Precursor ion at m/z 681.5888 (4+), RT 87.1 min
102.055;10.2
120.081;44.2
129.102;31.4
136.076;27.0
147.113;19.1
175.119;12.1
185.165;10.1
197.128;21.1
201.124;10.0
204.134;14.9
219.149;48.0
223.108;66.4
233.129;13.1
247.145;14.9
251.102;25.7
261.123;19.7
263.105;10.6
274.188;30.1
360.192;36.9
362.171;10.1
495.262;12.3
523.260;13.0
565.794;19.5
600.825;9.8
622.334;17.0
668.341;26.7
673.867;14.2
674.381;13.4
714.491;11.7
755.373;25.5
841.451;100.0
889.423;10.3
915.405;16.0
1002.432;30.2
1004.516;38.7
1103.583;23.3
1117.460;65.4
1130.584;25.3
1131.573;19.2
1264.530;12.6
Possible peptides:
1. SYVDDKQSSEIEVIGGDNLDNLKGK (90%)
Mods: none; Elemental formula: C115H187N31O45; Explained intensity: 28%; Cleavages seen: 6 of 24; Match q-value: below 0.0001; Order not fixed by the main ion series: S1-Y2, V3-V13, G15-L19, D20-K23
Annotated peaks:
* 102.055 = Imm-E
* 129.102 = y1-H2O
* 136.076 = Imm-Y
* 147.113 = y1
* 204.134 = y2
* 223.108 = a2
* 251.102 = b2
* 565.794 = y11 2+
* 622.334 = y12 2+
* 674.381 = y6
* 1130.584 = y11

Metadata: Sampled organism(s): Dreissena rostriformis bugensis. Cleaved with trypsin. Instrument of acquisition: Q Exactive HF-X.